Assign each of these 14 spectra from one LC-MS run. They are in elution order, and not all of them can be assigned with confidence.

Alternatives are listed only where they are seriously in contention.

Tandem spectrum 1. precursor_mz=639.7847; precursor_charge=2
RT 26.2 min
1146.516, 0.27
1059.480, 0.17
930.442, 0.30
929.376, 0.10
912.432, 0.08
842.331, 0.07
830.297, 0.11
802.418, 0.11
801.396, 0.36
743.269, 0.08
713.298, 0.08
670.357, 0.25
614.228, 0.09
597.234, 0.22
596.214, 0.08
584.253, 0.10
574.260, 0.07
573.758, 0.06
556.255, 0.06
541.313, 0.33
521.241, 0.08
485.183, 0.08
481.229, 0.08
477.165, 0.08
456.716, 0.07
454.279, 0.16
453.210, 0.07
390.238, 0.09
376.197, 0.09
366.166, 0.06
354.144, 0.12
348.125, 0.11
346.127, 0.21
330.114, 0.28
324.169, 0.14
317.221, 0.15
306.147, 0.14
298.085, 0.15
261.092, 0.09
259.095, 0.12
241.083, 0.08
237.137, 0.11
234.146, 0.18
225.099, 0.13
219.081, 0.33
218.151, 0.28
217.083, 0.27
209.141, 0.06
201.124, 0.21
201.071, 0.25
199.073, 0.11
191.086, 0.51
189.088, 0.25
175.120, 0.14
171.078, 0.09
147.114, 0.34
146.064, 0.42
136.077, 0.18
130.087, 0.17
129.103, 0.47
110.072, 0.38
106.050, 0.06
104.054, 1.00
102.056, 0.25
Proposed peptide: MSEEMESHVAK selected as M+1 [99%]
Peak identities: 104.054 -> M immonium | 191.086 -> a2 | 129.103 -> y1-H2O | 110.072 -> H immonium | 801.396 -> y7 | 147.114 -> y1 | 219.081 -> b2 | 541.313 -> y5 | 930.442 -> y8 | 330.114 -> b3-H2O | 218.151 -> y2 | 217.083 -> int(SE) | 1146.516 -> y10 | 201.071 -> b2-H2O | 102.056 -> E immonium | 189.088 -> int(SE-CO) | 670.357 -> y6 | 346.127 -> int(SEE) | 201.124 -> y2-NH3 | 1059.480 -> y9 | 130.087 -> y1-NH3 | 454.279 -> y4 | 317.221 -> y3 | 324.169 -> int(SHV) | 225.099 -> int(SH) | 354.144 -> int(ESH) | 259.095 -> int(EE) | 199.073 -> int(SE-H2O) | 348.125 -> b3 | 237.137 -> int(HV) | 261.092 -> int(EM) | 485.183 -> int(MESH) | 912.432 -> y8-H2O | 241.083 -> int(EE-H2O) | 521.241 -> y9-H2O 2+ | 477.165 -> b4 | 456.716 -> y8-H2O 2+ | 453.210 -> int(ESHV) | 574.260 -> y10 2+ 13C | 209.141 -> int(HV-CO) | 573.758 -> y10 2+

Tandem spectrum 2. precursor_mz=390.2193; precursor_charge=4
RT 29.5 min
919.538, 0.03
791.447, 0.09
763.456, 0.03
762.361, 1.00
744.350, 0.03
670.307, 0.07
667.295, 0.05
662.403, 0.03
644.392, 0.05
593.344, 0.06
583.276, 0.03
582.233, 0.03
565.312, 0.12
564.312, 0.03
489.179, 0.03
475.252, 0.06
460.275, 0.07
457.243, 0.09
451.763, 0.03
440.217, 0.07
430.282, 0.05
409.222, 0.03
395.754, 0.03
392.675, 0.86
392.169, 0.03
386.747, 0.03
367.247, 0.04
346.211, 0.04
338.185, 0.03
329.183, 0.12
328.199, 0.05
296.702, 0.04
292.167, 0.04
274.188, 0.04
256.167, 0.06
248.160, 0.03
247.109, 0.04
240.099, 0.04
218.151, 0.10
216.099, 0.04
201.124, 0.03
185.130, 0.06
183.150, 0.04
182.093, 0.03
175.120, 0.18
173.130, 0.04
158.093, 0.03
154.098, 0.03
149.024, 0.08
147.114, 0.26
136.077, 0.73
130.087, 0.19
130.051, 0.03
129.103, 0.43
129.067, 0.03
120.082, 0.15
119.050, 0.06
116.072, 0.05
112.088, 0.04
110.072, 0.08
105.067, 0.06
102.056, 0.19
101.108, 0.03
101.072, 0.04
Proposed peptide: KPIRPPTEYEQAK selected as M+1 [99%]
Peak identities: 136.077 -> Y immonium | 129.103 -> y1-H2O | 147.114 -> y1 | 130.087 -> y1-NH3 | 102.056 -> E immonium | 329.183 -> y3-NH3 | 218.151 -> y2 | 457.243 -> y4-H2O | 460.275 -> b8 2+ | 475.252 -> y4 | 105.067 -> b2-NH3 2+ | 328.199 -> y3-H2O | 296.702 -> b5 2+ | 101.072 -> Q immonium | 367.247 -> int(PIR) | 112.088 -> R-NH3 immonium | 346.211 -> y3 | 662.403 -> int(PIRPPT) | 201.124 -> y2-NH3 | 395.754 -> b7 2+ | 386.747 -> b7-H2O 2+ | 919.538 -> b8 | 451.763 -> b8-NH3 2+ | 101.108 -> a1

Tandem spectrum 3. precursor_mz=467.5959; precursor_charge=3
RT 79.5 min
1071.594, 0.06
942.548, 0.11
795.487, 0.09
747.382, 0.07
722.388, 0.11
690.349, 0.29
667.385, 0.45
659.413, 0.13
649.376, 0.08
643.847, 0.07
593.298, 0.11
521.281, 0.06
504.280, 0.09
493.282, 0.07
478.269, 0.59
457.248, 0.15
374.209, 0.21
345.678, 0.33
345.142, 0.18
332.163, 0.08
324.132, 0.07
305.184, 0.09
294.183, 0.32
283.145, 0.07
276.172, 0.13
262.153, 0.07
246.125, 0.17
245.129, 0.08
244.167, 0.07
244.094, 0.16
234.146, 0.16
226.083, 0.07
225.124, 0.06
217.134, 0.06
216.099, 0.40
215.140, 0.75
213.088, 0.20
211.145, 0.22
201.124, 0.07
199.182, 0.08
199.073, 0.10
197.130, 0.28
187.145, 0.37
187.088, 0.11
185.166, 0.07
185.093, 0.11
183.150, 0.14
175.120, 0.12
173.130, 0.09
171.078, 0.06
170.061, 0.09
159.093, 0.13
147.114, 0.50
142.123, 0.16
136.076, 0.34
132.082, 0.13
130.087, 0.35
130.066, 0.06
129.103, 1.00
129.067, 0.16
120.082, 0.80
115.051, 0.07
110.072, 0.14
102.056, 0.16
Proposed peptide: ITNEFKPLYFK selected as M+1 [99%]
Peak identities: 129.103 -> y1-H2O | 120.082 -> F immonium | 215.140 -> b2 | 147.114 -> y1 | 667.385 -> y5 | 187.145 -> a2 | 130.087 -> y1-NH3 | 136.076 -> Y immonium | 294.183 -> y2 | 197.130 -> b2-H2O | 374.209 -> int(PLY) | 345.142 -> int(TNE) | 102.056 -> E immonium | 457.248 -> y3 | 276.172 -> y2-H2O | 942.548 -> y7 | 795.487 -> y6 | 643.847 -> y10 2+ | 521.281 -> int(PLYF) | 1071.594 -> y8

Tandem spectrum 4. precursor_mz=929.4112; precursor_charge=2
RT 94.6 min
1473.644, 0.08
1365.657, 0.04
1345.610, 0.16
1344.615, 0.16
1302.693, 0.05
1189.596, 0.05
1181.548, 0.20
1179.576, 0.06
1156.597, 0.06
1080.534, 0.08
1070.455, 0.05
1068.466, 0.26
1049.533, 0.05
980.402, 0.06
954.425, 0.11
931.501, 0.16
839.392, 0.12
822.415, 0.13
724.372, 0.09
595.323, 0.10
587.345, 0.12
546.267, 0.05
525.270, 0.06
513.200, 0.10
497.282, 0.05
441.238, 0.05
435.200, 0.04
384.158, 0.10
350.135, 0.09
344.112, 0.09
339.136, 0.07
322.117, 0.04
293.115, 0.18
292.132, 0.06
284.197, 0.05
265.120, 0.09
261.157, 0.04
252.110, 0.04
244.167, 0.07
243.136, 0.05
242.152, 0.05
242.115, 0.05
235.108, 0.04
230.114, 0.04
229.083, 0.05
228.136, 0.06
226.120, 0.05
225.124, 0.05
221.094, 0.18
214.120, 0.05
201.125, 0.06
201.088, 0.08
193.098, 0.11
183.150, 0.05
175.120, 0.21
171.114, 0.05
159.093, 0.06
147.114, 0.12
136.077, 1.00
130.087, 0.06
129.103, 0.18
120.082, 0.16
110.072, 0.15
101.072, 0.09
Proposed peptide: YGYEYLNDDESGYLR selected as M+1 [99%]
Peak identities: 136.077 -> Y immonium | 1068.466 -> y9 | 175.120 -> y1 | 1181.548 -> y10 | 293.115 -> int(YE) | 221.094 -> b2 | 1345.610 -> y11 13C | 1344.615 -> y11 | 839.392 -> y7 | 954.425 -> y8 | 193.098 -> a2 | 384.158 -> b3 | 595.323 -> y5 | 513.200 -> b4 | 724.372 -> y6 | 350.135 -> int(GYE) | 265.120 -> int(YE-CO) | 1473.644 -> y12 | 228.136 -> int(LN)

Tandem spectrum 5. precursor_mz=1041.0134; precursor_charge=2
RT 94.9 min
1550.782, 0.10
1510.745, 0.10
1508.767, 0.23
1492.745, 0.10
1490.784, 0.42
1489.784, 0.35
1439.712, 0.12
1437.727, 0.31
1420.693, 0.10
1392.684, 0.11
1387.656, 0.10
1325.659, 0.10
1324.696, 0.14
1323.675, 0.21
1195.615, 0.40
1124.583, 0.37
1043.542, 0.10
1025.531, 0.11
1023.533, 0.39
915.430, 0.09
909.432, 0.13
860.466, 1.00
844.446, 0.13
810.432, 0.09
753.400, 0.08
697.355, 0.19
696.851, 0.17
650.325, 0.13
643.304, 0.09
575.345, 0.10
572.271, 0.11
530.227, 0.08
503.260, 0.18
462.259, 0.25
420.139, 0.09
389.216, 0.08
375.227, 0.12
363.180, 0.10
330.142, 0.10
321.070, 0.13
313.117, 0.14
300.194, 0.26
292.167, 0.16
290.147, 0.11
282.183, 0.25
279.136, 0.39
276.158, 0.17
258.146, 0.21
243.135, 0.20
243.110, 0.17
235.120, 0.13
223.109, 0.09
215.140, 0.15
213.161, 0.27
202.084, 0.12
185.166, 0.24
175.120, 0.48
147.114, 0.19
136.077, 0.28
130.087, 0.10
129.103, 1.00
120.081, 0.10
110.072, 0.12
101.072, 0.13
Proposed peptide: IESNQANQATYPLFNVDR selected as M+1 [99%]
Peak identities: 860.466 -> y7 | 175.120 -> y1 | 1195.615 -> y10 | 1023.533 -> y8 | 1124.583 -> y9 | 1437.727 -> y12 | 136.077 -> Y immonium | 1508.767 -> y13 | 1323.675 -> y11 | 243.135 -> b2 | 503.260 -> y4 | 215.140 -> a2 | 650.325 -> y5 | 101.072 -> Q immonium | 290.147 -> y2 | 572.271 -> b5 | 330.142 -> int(SNQ) | 1420.693 -> y12-NH3 | 120.081 -> F immonium | 643.304 -> b6 | 389.216 -> y3

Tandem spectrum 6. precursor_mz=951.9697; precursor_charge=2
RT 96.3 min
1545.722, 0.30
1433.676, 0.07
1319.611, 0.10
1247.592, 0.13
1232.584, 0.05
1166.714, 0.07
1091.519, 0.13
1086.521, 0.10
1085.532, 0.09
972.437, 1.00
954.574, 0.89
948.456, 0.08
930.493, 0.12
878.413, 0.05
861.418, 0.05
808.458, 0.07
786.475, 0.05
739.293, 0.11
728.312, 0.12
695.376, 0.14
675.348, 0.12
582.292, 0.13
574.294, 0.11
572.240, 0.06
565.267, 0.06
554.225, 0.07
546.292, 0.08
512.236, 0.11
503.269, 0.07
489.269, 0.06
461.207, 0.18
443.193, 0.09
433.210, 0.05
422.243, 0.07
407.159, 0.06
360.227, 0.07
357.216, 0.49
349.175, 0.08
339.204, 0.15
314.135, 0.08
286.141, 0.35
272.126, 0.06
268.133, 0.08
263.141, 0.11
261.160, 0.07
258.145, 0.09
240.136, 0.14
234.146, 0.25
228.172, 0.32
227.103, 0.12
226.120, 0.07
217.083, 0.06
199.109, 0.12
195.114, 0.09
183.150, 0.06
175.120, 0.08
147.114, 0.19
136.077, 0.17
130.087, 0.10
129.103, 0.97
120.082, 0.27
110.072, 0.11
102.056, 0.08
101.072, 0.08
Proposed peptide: VKEPESFIPFSEYDSK selected as M+1 [99%]
Peak identities: 972.437 -> y8 | 129.103 -> y1-H2O | 357.216 -> b3 | 228.172 -> b2 | 1545.722 -> y13 | 120.082 -> F immonium | 234.146 -> y2 | 147.114 -> y1 | 461.207 -> int(PESF) | 136.077 -> Y immonium | 339.204 -> b3-H2O | 930.493 -> b8 | 728.312 -> y6 | 739.293 -> int(PFSEYD) | 574.294 -> int(PESFI) | 512.236 -> y4 | 130.087 -> y1-NH3 | 1319.611 -> y11 | 1085.532 -> y9 | 314.135 -> int(PES) | 102.056 -> E immonium | 349.175 -> y3 | 878.413 -> b15 2+ | 1232.584 -> y10

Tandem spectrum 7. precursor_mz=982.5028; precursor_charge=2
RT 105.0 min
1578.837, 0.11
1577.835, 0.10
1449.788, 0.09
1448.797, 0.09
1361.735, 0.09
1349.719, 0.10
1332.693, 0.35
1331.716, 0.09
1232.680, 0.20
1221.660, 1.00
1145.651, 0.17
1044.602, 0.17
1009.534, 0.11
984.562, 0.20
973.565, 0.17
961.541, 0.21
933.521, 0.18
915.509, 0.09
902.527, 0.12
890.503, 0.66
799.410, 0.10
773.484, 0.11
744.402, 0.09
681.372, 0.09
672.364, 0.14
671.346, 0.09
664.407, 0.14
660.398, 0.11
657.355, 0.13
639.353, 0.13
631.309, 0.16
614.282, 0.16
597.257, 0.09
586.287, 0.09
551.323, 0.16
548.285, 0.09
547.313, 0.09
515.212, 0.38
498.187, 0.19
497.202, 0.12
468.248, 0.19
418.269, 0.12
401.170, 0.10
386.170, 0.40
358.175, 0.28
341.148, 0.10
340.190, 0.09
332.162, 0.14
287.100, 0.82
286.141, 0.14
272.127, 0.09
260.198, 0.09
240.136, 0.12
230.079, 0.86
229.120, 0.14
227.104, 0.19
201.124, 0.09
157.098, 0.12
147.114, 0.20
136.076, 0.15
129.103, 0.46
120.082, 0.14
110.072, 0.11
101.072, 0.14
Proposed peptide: NDGVEVQPYAPEIQYLK selected as M+1 [99%]
Peak identities: 1221.660 -> y10 | 230.079 -> b2 | 287.100 -> b3 | 890.503 -> y7 | 129.103 -> y1-H2O | 386.170 -> b4 | 515.212 -> b5 | 1332.693 -> y11-NH3 | 358.175 -> a4 | 961.541 -> y8 | 147.114 -> y1 | 227.104 -> int(PE) | 468.248 -> int(PEIQ) | 498.187 -> b5-NH3 | 614.282 -> b6 | 551.323 -> y4 | 631.309 -> int(PEIQY) | 136.076 -> Y immonium | 229.120 -> int(VE) | 332.162 -> int(PYA) | 286.141 -> int(GVE) | 101.072 -> Q immonium | 664.407 -> y5 | 157.098 -> int(GV) | 497.202 -> b5-H2O | 1578.837 -> y13 13C | 401.170 -> int(DGVE) | 1349.719 -> y11 | 1577.835 -> y13 | 260.198 -> y2 | 340.190 -> int(PEI) | 597.257 -> b6-NH3 | 201.124 -> int(VE-CO) | 671.346 -> int(PYAPEI) | 272.127 -> int(DGV) | 586.287 -> a6 | 1449.788 -> y12 13C | 1331.716 -> y11-H2O | 744.402 -> int(PEIQYL) | 1448.797 -> y12

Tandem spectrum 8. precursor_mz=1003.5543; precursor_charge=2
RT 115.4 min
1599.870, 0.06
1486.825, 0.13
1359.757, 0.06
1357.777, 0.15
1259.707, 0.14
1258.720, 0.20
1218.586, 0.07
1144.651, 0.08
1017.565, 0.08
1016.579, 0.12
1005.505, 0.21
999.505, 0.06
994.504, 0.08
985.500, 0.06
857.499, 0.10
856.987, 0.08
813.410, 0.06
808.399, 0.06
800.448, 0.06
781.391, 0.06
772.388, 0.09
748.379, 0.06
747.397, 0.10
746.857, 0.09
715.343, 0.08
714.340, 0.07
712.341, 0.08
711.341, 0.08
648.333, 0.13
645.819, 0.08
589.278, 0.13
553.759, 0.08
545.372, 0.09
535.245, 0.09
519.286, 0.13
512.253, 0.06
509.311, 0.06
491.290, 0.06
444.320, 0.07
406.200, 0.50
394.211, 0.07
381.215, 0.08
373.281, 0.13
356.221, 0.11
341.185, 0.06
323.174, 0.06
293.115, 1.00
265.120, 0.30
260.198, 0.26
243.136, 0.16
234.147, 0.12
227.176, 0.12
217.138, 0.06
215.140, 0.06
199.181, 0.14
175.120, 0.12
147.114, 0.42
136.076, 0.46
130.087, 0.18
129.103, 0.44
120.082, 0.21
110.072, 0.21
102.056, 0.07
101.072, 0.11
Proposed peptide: YELLEVNKNDLETALIK selected as M+1 [99%]
Peak identities: 293.115 -> b2 | 406.200 -> b3 | 136.076 -> Y immonium | 129.103 -> y1-H2O | 147.114 -> y1 | 265.120 -> a2 | 260.198 -> y2 | 1258.720 -> y11 | 130.087 -> y1-NH3 | 243.136 -> int(EL) | 1357.777 -> y12 | 199.181 -> int(LL-CO) | 1486.825 -> y13 | 373.281 -> y3 | 519.286 -> b4 | 648.333 -> b5 | 227.176 -> int(LL) | 1016.579 -> y9 | 356.221 -> int(ELL) | 747.397 -> b6 | 545.372 -> y5 | 772.388 -> b13-H2O 2+ | 1144.651 -> y10 | 856.987 -> y15 2+ | 102.056 -> E immonium | 1218.586 -> b10 | 444.320 -> y4 | 808.399 -> b14-NH3 2+ | 215.140 -> int(EL-CO) | 800.448 -> y14 2+ | 1599.870 -> y14 | 781.391 -> b13 2+ | 491.290 -> a4

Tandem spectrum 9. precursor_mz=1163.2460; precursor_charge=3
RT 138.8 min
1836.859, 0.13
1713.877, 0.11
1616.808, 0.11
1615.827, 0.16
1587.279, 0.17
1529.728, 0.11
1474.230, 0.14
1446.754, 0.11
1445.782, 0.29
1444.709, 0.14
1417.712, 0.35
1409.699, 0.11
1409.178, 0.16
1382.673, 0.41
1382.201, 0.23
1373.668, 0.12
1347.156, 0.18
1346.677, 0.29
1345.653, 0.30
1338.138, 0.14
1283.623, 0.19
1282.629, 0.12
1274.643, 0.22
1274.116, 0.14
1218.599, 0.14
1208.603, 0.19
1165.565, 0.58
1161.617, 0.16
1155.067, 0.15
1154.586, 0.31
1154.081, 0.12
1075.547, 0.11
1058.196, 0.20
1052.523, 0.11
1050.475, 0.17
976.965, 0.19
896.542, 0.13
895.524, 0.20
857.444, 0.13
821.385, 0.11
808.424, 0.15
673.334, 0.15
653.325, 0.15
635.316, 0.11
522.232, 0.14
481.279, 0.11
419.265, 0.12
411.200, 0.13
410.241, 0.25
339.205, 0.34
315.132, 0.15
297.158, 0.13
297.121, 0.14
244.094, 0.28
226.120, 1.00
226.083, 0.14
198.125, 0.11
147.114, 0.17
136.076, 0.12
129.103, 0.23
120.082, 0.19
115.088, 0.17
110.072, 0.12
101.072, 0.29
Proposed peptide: ENAPQIAAQQESAYNSAVGLVHSIEETTESGKK selected as M+1 [80%] / ENAPQIAAQ(deam)QESAYNSAVGLVHSIEETTESGKK [5%]
Either deamidation, or the instrument picked a heavier isotope.
Peak identities, taking the likeliest candidate: 1417.712 -> y27 2+ | 339.205 -> int(PQI) | 1154.586 -> y22 2+ 13C | 1345.653 -> y12 | 101.072 -> Q immonium | 1346.677 -> y25 2+ | 244.094 -> b2 | 410.241 -> int(APQI) | 129.103 -> y1-H2O | 1382.201 -> y26 2+ | 1058.196 -> y30 3+ | 1208.603 -> y11 | 147.114 -> y1 | 1409.178 -> y27-NH3 2+ | 653.325 -> b6 | 315.132 -> b3 | 673.334 -> y12 2+ | 226.083 -> b2-H2O | 1218.599 -> y23 2+ | 1274.116 -> y24-NH3 2+ | 1474.230 -> y28 2+ | 522.232 -> b5-H2O | 1444.709 -> y13 | 297.121 -> b3-H2O | 1338.138 -> y25-NH3 2+ | 857.444 -> y16 2+ | 297.158 -> int(APQ) | 411.200 -> int(NAPQ) | 136.076 -> Y immonium | 1282.629 -> y24 2+ | 1373.668 -> y26-NH3 2+ | 110.072 -> H immonium | 1154.081 -> y22 2+ | 419.265 -> y4 | 1713.877 -> y16 | 481.279 -> int(PQIAA) | 1529.728 -> y29-NH3 2+ | 635.316 -> b6-H2O

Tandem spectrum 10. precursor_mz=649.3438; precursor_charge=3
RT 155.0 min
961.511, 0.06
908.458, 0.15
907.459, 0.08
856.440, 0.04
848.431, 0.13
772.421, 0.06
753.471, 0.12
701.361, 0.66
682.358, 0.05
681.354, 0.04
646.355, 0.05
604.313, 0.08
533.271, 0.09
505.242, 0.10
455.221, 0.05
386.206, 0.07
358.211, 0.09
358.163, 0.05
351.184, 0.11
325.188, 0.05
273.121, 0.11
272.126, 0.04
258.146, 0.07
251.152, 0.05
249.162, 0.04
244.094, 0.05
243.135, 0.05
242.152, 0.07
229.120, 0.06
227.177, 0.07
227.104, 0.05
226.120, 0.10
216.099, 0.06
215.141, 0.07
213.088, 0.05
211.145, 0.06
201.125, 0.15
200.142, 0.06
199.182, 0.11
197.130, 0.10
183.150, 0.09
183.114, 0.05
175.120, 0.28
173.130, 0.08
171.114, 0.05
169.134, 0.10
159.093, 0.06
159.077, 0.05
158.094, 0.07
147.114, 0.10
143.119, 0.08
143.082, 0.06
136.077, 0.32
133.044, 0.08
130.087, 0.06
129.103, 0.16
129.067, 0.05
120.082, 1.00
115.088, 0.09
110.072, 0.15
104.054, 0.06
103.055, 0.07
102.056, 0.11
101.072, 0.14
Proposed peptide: ASNILEDLQLFPVTNDR selected as M+1 [99%]
Peak identities: 120.082 -> F immonium | 701.361 -> y6 | 175.120 -> y1 | 101.072 -> Q immonium | 848.431 -> y7 | 351.184 -> y6 2+ | 273.121 -> b3 | 102.056 -> E immonium | 505.242 -> y4 | 358.211 -> a4 | 604.313 -> y5 | 158.094 -> y1-NH3 | 386.206 -> b4 | 961.511 -> y8 | 358.163 -> int(LED) | 159.077 -> b2 | 856.440 -> b8

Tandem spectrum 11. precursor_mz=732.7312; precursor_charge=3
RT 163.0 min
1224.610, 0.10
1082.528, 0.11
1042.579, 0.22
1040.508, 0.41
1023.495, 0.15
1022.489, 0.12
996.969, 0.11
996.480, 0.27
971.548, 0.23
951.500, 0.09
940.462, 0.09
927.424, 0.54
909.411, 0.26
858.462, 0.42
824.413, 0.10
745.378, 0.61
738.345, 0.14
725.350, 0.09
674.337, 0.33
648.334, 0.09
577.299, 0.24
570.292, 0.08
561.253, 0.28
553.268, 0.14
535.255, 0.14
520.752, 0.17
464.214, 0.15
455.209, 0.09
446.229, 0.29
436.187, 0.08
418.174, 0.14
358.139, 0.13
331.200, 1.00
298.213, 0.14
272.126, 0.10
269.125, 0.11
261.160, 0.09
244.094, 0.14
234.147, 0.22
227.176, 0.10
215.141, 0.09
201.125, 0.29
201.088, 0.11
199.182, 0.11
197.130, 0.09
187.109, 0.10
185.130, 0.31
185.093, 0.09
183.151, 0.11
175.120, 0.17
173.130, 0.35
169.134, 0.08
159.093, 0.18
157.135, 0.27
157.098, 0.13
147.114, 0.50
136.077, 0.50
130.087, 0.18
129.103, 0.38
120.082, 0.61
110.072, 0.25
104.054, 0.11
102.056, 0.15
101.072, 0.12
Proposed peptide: QPGSTVNAGDILAILALDDPSK selected as M+1 [99%]
Peak identities: 331.200 -> y3 | 745.378 -> y7 | 927.424 -> b10 | 147.114 -> y1 | 858.462 -> y8 | 1040.508 -> b11 | 129.103 -> y1-H2O | 173.130 -> int(TV-CO) | 674.337 -> y6 | 185.130 -> int(LA) | 201.125 -> int(TV) | 446.229 -> y4 | 561.253 -> y5 | 157.135 -> int(LA-CO) | 909.411 -> b10-H2O | 971.548 -> y9 | 234.147 -> y2 | 1042.579 -> y10 | 130.087 -> y1-NH3 | 1023.495 -> b11-H2O 13C | 738.345 -> b8-NH3 | 244.094 -> int(AGD) | 298.213 -> int(ILA) | 553.268 -> b6-NH3 | 358.139 -> int(NAGD) | 157.098 -> y3-H2O 2+ | 1022.489 -> b11-H2O | 101.072 -> a1 | 199.182 -> int(IL-CO) | 227.176 -> int(IL) | 272.126 -> y5-H2O 2+ | 185.093 -> int(PS) | 570.292 -> b6

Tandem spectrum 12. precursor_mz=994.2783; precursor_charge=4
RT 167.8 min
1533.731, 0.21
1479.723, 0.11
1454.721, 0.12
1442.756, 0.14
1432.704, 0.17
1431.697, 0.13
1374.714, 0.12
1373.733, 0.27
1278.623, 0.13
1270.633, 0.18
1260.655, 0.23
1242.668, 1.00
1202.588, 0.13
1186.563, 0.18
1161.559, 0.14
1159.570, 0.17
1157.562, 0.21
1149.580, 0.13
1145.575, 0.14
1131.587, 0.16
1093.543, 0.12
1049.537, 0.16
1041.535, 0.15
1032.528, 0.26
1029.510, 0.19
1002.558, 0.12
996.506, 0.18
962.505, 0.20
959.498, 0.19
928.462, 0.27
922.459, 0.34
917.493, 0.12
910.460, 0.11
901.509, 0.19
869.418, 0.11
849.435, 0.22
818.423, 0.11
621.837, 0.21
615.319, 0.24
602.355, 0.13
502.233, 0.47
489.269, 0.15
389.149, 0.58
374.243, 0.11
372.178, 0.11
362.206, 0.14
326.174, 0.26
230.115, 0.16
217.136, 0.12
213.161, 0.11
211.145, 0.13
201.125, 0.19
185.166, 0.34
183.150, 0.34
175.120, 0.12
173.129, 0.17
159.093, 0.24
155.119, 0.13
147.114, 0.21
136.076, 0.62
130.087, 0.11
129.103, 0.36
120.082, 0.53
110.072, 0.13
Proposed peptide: VIGC(cam)SPQSVLFGQKPLEQEYGVISLPLDVTDIDNIK selected as M+2 [90%]
Peak identities: 1242.668 -> y11 | 136.076 -> Y immonium | 120.082 -> F immonium | 129.103 -> y1-H2O | 185.166 -> a2 | 928.462 -> b9 | 326.174 -> int(PLD) | 1032.528 -> y9 | 621.837 -> y11 2+ | 147.114 -> y1 | 1159.570 -> b21 2+ | 1049.537 -> b19 2+ | 489.269 -> y4 | 1041.535 -> b10 | 602.355 -> y5 | 917.493 -> y8 | 374.243 -> y3 | 213.161 -> b2 | 818.423 -> y7 | 130.087 -> y1-NH3 | 910.460 -> b9-H2O

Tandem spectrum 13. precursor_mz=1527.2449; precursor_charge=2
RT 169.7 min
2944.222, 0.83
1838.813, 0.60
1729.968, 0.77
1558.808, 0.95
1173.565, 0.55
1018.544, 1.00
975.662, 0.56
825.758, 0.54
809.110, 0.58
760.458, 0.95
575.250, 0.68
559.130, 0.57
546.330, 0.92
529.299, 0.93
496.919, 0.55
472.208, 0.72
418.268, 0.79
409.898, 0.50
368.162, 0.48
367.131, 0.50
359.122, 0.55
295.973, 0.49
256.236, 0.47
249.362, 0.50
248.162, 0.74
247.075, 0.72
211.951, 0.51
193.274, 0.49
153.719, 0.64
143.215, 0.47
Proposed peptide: MDDQLIGNC(cam)EFGLGELLQEETIQGITK selected as M+2 [80%] / MDDQLIGN(deam)C(cam)EFGLGELLQEETIQGITK selected as M+1 [5%]
Either deamidation, or the instrument picked a heavier isotope.
Peak identities, taking the likeliest candidate: 1018.544 -> y9 | 760.458 -> y7 | 529.299 -> y5-NH3 | 546.330 -> y5 | 418.268 -> y4 | 248.162 -> y2 | 472.208 -> int(DDQL) | 247.075 -> b2 | 359.122 -> int(DDQ)

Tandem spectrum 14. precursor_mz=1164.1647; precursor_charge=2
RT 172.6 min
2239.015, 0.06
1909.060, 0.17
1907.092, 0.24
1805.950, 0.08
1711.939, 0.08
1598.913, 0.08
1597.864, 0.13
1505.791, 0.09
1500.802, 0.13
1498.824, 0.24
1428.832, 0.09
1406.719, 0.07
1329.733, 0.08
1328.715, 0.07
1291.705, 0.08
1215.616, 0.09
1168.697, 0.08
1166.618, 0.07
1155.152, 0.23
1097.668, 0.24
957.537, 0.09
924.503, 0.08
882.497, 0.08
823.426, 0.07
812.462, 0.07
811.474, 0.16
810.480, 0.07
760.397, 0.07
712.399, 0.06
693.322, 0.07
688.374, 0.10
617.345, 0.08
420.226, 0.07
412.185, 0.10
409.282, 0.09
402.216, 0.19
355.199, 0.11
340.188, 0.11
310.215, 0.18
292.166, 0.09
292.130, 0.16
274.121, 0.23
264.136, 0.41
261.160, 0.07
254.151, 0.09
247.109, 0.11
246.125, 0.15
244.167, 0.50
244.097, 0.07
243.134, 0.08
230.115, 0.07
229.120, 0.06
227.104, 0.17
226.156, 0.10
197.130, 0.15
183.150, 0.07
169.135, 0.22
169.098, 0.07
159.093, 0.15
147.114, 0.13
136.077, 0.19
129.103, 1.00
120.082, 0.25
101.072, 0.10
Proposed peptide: QYKPVLVGLIEEGVLALMEPK selected as M+1 [99%]
Peak identities: 129.103 -> y1-H2O | 244.167 -> y2 | 264.136 -> a2 | 1498.824 -> y14 | 1907.092 -> y18 | 1155.152 -> parent-NH3 2+ | 274.121 -> b2-H2O | 169.135 -> int(PV-CO) | 402.216 -> b3-H2O | 136.077 -> Y immonium | 310.215 -> int(PVL) | 227.104 -> int(EP) | 292.130 -> b2 | 811.474 -> b7-NH3 | 197.130 -> int(PV) | 147.114 -> y1 | 355.199 -> y3-H2O | 226.156 -> y2-H2O | 688.374 -> y6 | 101.072 -> a1 | 957.537 -> y9 | 292.166 -> int(YK) | 409.282 -> int(PVLV) | 1215.616 -> y11 | 243.134 -> int(IE) | 617.345 -> y5 | 1328.715 -> y12 | 810.480 -> b7-H2O | 420.226 -> b3 | 712.399 -> b6-NH3

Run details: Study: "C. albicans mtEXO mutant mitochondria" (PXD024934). organism=Candida albicans. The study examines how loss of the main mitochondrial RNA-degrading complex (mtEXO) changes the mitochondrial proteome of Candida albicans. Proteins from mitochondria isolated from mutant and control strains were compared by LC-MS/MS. Sample details: material: isolated mitochondria; extract: FASP trypsin digest. Proteolytic enzyme: trypsin. Recorded with HCD fragmentation (instrument: LTQ Orbitrap Elite).